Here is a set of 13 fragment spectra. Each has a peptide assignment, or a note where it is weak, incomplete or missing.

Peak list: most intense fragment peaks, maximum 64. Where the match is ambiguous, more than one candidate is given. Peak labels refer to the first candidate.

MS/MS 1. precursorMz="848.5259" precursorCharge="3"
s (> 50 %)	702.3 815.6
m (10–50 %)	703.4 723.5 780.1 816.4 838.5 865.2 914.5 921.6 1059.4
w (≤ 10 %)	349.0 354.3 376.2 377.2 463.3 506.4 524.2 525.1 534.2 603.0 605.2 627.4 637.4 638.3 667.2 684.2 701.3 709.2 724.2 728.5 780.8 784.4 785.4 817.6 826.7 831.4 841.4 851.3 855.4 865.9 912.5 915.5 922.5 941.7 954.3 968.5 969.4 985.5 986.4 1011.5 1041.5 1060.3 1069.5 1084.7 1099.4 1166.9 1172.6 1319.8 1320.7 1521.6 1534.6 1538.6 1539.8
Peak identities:
mz,ion
376.2,y1
463.3,y2
534.2,y3
605.2,y4
702.3,y5
914.5,y7
985.5,y8
723.5,b8^2+
780.1,b9^2+
815.6,b10^2+
865.2,b11^2+
921.6,b12^2+
1084.7,b16^2+
968.5,y8-NH3
912.5,b12-H2O^2+
703.4,y5 M+1
915.5,y7 M+1
969.4,y8-NH3 M+1
986.4,y8 M+1
Assignment: [TMT6plex]-PFK[TMT6plex]PFEQLLAVLPAASK[TMT6plex] 99%
Monoisotopic mass: 2542.5496 Da | Protein: 5'-3' exoribonuclease 1 (XRN1, Q8IZH2) | Organism: Homo sapiens | Residues whose order the peaks leave open: P1-L8

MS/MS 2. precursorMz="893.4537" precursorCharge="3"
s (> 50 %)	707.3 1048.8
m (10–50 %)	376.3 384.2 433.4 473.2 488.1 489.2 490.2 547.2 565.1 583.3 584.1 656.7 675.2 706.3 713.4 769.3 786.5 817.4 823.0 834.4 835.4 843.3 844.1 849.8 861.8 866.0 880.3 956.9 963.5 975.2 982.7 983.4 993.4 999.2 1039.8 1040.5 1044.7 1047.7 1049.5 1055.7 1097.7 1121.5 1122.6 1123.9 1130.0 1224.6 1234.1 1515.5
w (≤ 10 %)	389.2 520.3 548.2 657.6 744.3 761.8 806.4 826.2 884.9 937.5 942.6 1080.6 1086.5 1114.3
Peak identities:
mz,ion
473.2,b2
744.3,b4
993.4,b15^2+
Assignment: [TMT6plex]-SRDRFFQGSQEFLASASASAER with an M+2 precursor 40%

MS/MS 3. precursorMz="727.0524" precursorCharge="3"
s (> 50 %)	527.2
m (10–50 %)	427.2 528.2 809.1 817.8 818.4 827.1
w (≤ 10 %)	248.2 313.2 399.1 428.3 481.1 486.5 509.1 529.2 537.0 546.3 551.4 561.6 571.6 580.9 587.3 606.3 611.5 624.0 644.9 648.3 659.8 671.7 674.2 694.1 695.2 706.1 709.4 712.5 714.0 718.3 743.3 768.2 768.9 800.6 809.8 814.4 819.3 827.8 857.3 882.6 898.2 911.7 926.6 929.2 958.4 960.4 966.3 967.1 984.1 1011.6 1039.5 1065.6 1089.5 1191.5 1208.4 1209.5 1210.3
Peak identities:
mz,ion
527.2,y5
486.5,y7^2+
537.0,y8^2+
624.0,y10^2+
818.4,y14^2+
882.6,y15^2+
1208.4,b13
827.1,b15^2+
809.1,y14-H2O^2+
528.2,y5 M+1
1209.5,b13 M+1
Assignment: ASVASEVSTTSSTSK[TMT6plex]PPTGR 90%
Monoisotopic mass: 2178.1331 Da | Protein: Centrosomal protein of 170 kDa (CEP170, Q5SW79) | Organism: Homo sapiens | Residues whose order the peaks leave open: A1-S5, V7-T10, S14-K15, P16-R20

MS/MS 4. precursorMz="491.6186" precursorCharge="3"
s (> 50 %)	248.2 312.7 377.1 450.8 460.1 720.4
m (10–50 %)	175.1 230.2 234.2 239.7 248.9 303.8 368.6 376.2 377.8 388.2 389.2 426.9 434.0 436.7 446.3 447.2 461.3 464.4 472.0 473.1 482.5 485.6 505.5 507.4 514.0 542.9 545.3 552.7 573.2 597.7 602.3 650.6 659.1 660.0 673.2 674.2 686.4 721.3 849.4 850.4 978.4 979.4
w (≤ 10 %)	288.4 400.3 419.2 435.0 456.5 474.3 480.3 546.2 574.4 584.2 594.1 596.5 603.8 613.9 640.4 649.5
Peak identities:
mz,ion
175.1,y1
389.2,y3
460.1,y4
573.2,y5
720.4,y6
849.4,y7
978.4,y8
248.2,b2^2+
312.7,b3^2+
377.1,b4^2+
450.8,b5^2+
507.4,b6^2+
542.9,b7^2+
584.2,b8-H2O^2+
596.5,a3
485.6,prec-H2O^3+
461.3,y4 M+1
574.4,y5 M+1
721.3,y6 M+1
850.4,y7 M+1
979.4,y8 M+1
Assignment: [TMT6plex]-KHEEFIATIR 85%; alternatively K[TMT6plex]HEEFIATIR 10%
The peaks do not settle the modification site.
Monoisotopic mass: 1471.8350 Da | Protein: Zinc finger C2HC domain-containing protein 1A (ZC2HC1A, Q96GY0) | Organism: Homo sapiens | Residues whose order the peaks leave open: K1-H2, T8-I9

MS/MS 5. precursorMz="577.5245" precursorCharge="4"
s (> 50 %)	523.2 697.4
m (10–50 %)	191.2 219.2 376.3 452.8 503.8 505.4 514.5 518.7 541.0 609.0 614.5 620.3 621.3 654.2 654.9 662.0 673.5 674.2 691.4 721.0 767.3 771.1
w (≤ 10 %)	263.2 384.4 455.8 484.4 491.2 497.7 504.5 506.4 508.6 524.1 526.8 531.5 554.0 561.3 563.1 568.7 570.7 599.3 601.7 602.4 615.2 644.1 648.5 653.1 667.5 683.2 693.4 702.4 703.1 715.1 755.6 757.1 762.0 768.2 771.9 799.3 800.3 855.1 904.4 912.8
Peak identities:
mz,ion
376.3,y1
505.4,y2
620.3,y3
767.3,y4
904.4,y5
452.8,y5^2+
614.5,y8^2+
455.8,y9^3+
503.8,y11^3+
855.1,y13^2+
609.0,y14^3+
673.5,y16^3+
697.4,y17^3+
721.0,y18^3+
219.2,b2
599.3,b6
799.3,b8
702.4,b14^2+
771.1,b15^2+
514.5,b15^3+
602.4,y3-H2O
191.2,a2
506.4,y2 M+1
621.3,y3 M+1
768.2,y4 M+1
800.3,b8 M+1
Assignment: FAAGHDAEGSHSHVHFDEK[TMT6plex] 99%
Monoisotopic mass: 2306.0667 Da | Protein: Adipose-secreted signaling protein (ADISSP, Q9GZN8) | Organism: Homo sapiens | Residues whose order the peaks leave open: G4-H5, A7-E8, G9-S10, S12-V14

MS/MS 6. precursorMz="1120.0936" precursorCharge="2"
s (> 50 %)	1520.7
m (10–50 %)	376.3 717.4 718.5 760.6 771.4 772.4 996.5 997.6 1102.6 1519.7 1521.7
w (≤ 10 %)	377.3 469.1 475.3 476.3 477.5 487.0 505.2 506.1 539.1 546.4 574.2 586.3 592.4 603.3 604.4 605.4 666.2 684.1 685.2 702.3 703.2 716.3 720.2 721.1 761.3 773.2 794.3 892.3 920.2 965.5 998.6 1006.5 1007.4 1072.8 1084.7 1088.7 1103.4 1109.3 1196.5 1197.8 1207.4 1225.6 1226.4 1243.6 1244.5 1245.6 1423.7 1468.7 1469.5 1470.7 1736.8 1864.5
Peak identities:
mz,ion
376.3,y1
771.4,y5
996.5,y7
1196.5,y9
1519.7,y12
760.6,y12^2+
505.2,b6
720.2,b8
1243.6,b13
1468.7,b15
574.2,b7-H2O
702.3,b8-H2O
1225.6,b13-H2O
1226.4,b13-NH3
377.3,y1 M+1
772.4,y5 M+1
1244.5,b13 M+1
Assignment: SSSATASQPPESLPQPGLQK[TMT6plex] 90%
Monoisotopic mass: 2238.1695 Da | Protein: Protein PRRC2B (PRRC2B, Q5JSZ5) | Organism: Homo sapiens | Residues whose order the peaks leave open: S1-A6, S7-Q8, P9-E11, S12-L13, P14-Q15, P16-Q19

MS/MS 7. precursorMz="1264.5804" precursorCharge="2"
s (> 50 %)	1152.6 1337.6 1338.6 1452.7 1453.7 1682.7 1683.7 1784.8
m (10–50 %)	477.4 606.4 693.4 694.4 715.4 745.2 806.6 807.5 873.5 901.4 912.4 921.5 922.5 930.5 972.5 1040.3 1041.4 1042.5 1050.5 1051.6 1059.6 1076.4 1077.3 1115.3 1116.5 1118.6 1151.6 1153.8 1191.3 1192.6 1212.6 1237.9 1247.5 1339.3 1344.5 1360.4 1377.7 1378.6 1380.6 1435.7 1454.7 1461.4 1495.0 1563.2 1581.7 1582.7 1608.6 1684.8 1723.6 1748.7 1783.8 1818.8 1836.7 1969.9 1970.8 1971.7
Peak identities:
mz,ion
477.4,y2
606.4,y3
693.4,y4
806.6,y5
921.5,y6
1050.5,y7
1151.6,y8
1337.6,y9
1452.7,y10
1581.7,y11
1682.7,y12
1783.8,y13
1969.9,y14
745.2,b6
1076.4,b9
1191.3,b10
1377.7,b11
1435.7,y10-NH3
1360.4,b11-NH3
1818.8,b15-NH3
694.4,y4 M+1
807.5,y5 M+1
1051.6,y7 M+1
1077.3,b9 M+1
1338.6,y9 M+1
1453.7,y10 M+1
1582.7,y11 M+1
Assignment: NSVEEWTTEDWTEDLSETK[TMT6plex] 99%
Monoisotopic mass: 2527.1441 Da | Protein: Ubiquitin-associated protein 2 (UBAP2, Q5T6F2) | Organism: Homo sapiens | Residues whose order the peaks leave open: N1-E5, T18-K19

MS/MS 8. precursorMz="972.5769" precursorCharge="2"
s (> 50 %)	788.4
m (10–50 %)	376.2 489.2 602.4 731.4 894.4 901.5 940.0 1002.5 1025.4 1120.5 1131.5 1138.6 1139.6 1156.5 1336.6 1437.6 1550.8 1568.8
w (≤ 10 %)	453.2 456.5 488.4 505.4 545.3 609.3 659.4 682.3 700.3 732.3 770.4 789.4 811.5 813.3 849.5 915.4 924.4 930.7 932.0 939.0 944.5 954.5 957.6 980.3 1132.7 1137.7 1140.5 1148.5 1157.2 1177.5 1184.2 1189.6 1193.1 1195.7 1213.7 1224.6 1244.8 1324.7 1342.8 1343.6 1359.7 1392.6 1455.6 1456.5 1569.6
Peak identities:
mz,ion
376.2,y1
489.2,y2
602.4,y3
731.4,y4
788.4,y5
901.5,y6
1002.5,y7
1131.5,y8
1244.8,y9
1359.7,y10
700.3,b7
813.3,b8
1156.5,b11
1213.7,b12
1455.6,b14
1568.8,b15
770.4,y5-H2O
682.3,b7-H2O
924.4,b9-H2O
1025.4,b10-H2O
1138.6,b11-H2O
1195.7,b12-H2O
1324.7,b13-H2O
1437.6,b14-H2O
1550.8,b15-H2O
1342.8,b13 or y10-NH3
732.3,y4 M+1
789.4,y5 M+1
1132.7,y8 M+1
1139.6,b11-H2O M+1
1456.5,b14 M+1
1569.6,b15 M+1
Assignment: ILSISADIETIGEILK[TMT6plex] 99%
Monoisotopic mass: 1943.1393 Da | Protein: Heterogeneous nuclear ribonucleoprotein K (HNRNPK, P61978) | Organism: Homo sapiens | Residues whose order the peaks leave open: I1-A6

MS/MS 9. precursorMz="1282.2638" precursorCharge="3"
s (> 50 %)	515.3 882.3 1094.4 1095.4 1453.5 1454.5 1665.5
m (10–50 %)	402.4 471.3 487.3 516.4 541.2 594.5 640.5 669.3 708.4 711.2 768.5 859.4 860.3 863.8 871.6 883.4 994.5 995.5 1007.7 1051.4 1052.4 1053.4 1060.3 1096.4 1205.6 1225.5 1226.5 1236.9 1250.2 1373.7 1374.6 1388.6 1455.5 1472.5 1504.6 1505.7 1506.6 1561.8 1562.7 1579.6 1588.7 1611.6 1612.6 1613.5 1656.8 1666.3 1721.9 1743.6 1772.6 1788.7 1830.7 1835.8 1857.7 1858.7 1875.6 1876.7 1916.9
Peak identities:
mz,ion
541.2,y4
711.2,y6
1095.4,y10
1454.5,y13
1612.6,y15
1743.6,y16
1857.7,y17
1665.5,y34^2+
1721.9,y35^2+
1772.6,y36^2+
515.3,b3
669.3,b5
994.5,b8
1205.6,b11
1373.7,b13
1504.6,b14
1561.8,b15
487.3,a3
1051.4,b9 or b21^2+
1579.6,y32-NH3^2+ or y32-H2O^2+
516.4,b3 M+1
995.5,b8 M+1
1096.4,y10 M+1
1374.6,b13 M+1
1455.5,y13 M+1
1613.5,y15 M+1
Assignment: [TMT6plex]-ATIPGPPMGPGPAMGPEGAANMGTPMMPDN[Deamidated]GAVHNDR with an M+1 precursor 75%; alternatively [TMT6plex]-ATIPGPPMGPGPAMGPEGAANMGTPMMPDNGAVHNDR with an M+2 precursor 5%; alternatively [TMT6plex]-ATIPGPPMGPGPAMGPEGAAN[Deamidated]MGTPMMPDNGAVHNDR with an M+1 precursor 5%
A deamidated peptide is hard to tell from a heavier isotope of the unmodified one.
Protein: Paraspeckle component 1 (PSPC1, Q8WXF1) | Organism: Homo sapiens

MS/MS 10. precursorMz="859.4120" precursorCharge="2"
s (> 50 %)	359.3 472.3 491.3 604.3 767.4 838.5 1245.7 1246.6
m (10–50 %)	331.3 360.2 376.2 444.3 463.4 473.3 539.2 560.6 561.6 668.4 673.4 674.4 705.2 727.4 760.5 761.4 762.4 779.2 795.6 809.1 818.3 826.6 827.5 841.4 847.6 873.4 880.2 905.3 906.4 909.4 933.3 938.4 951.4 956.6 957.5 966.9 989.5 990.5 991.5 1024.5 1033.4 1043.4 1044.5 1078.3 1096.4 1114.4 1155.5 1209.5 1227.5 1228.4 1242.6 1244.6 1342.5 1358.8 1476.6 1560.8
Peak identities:
mz,ion
376.2,y1
491.3,y2
604.3,y3
767.4,y4
838.5,y5
909.4,y6
1024.5,y7
1155.5,y8
1242.6,y9
880.2,b9
951.4,b10
1114.4,b11
1227.5,b12
1342.5,b13
933.3,b10-H2O
1096.4,b11-H2O
1209.5,b12-H2O
809.1,y13^2+ or b8
1228.4,b12 M+1
Assignment: TSSEASMDAAYLDK[TMT6plex] 99%
Monoisotopic mass: 1716.8079 Da | Protein: ORC ubiquitin ligase 1 (OBI1, Q5W0B1) | Organism: Homo sapiens | Residues whose order the peaks leave open: T1-A5

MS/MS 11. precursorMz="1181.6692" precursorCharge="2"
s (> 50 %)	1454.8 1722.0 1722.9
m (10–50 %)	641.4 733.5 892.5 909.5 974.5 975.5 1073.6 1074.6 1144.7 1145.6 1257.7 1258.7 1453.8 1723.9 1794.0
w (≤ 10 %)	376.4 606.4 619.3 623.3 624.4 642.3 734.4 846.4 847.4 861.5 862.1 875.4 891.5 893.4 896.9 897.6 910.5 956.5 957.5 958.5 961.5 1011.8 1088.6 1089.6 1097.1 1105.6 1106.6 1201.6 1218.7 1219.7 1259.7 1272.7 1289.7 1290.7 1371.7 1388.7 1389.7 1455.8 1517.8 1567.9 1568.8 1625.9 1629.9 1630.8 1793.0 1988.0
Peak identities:
mz,ion
376.4,y1
619.3,y3
733.5,y4
846.4,y5
974.5,y6
1073.6,y7
1144.7,y8
1257.7,y9
1453.8,y11
1567.9,y12
1722.0,y14
861.5,y14^2+
1793.0,y15
896.9,y15^2+
641.4,b7
909.5,b10
1105.6,b12
1218.7,b13
1289.7,b14
1388.7,b15
1629.9,b17
956.5,y6-H2O
957.5,y6-NH3
623.3,b7-H2O
891.5,b10-H2O
892.5,b10-NH3
1088.6,b12-NH3
1201.6,b13-NH3
1272.7,b14-NH3
1371.7,b15-NH3
642.3,b7 M+1
734.4,y4 M+1
847.4,y5 M+1
893.4,b10-NH3 M+1
910.5,b10 M+1
958.5,y6-NH3 M+1
975.5,y6 M+1
1074.6,y7 M+1
1089.6,b12-NH3 M+1
1106.6,b12 M+1
1145.6,y8 M+1
1258.7,y9 M+1
Assignment: LGGLTQAPGNPVLAVQINQDK[TMT6plex] 99%
Monoisotopic mass: 2361.3219 Da | Protein: Splicing factor U2AF 65 kDa subunit (U2AF2, P26368) | Organism: Homo sapiens | Residues whose order the peaks leave open: L1-Q6, P8-G9, P11-V12, Q19-D20

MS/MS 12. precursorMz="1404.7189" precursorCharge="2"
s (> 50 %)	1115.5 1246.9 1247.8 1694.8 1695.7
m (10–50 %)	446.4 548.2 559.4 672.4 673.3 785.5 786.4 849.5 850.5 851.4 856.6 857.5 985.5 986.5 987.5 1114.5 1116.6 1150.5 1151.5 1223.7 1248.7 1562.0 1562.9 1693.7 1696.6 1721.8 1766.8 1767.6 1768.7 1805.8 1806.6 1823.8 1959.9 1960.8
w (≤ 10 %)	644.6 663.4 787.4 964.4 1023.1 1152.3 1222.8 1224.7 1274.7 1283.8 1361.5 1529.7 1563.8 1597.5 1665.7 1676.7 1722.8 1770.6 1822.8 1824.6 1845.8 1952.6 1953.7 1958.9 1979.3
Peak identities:
mz,ion
548.2,y3
663.4,y4
849.5,y6
964.4,y7
1150.5,y9
1693.7,y14
1822.8,y15
446.4,b2
559.4,b3
672.4,b4
785.5,b5
856.6,b6
985.5,b7
1114.5,b8
1958.9,b16
1676.7,y14-NH3
1805.8,y15-NH3
644.6,a4
786.4,b5 M+1
1806.6,y15-NH3 M+1
Assignment: [TMT6plex]-SELLLAEEPGFLEGEDGEDTAK[TMT6plex] with an M+1 precursor 99%
Monoisotopic mass: 2806.4166 Da | Protein: WD repeat-containing protein 46 (WDR46, O15213) | Organism: Homo sapiens | Residues whose order the peaks leave open: S1-E2, P9-E13, G14-E15, G17-E18, T20-K22

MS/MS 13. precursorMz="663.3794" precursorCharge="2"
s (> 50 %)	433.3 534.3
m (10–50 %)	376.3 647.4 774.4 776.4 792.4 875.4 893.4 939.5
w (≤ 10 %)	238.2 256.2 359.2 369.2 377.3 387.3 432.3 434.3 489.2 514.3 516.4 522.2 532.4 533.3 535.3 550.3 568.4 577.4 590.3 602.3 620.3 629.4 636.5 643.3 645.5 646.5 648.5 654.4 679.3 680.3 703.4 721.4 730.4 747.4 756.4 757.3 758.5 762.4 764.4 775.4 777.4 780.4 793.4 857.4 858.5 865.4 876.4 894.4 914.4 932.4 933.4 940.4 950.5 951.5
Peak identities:
mz,ion
376.3,y1
433.3,y2
534.3,y3
647.4,y4
679.3,b6
792.4,b7
893.4,b8
950.5,b9
774.4,b7-H2O
875.4,b8-H2O
932.4,b9-H2O
764.4,a7
654.4,prec-H2O^2+
377.3,y1 M+1
434.3,y2 M+1
535.3,y3 M+1
648.5,y4 M+1
680.3,b6 M+1
793.4,b7 M+1
894.4,b8 M+1
933.4,b9-H2O M+1
951.5,b9 M+1
Assignment: IYLSDSLTGK[TMT6plex] 65%

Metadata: Organism of origin: Homo sapiens. The study maps the proximity interactomes of the five C9orf72 dipeptide repeat proteins (polyGA, polyGR, polyPR, polyPA, polyGP; 125 repeats) fused to BioID2 and overexpressed in HEK293T cells, compared with BioID2 alone. Biotinylated proteins were pulled down with streptavidin and quantified in triplicate by TMT multiplexing, and the polyGA–VCP interaction was followed up. Conditions of this sample: strain: HEK293T; material: cells; extract: streptavidin pull-down of biotinylated proteins; mixed conditions: BioID2 alone, BioID2-polyGP, -polyGA, -polyPA, -polyGR, -polyPR, pools. The protein sample was treated with trypsin for digestion. Fragmentation: CID; instrument: Orbitrap Fusion Lumos. MS2 resolution: low (0.5 m/z tolerance).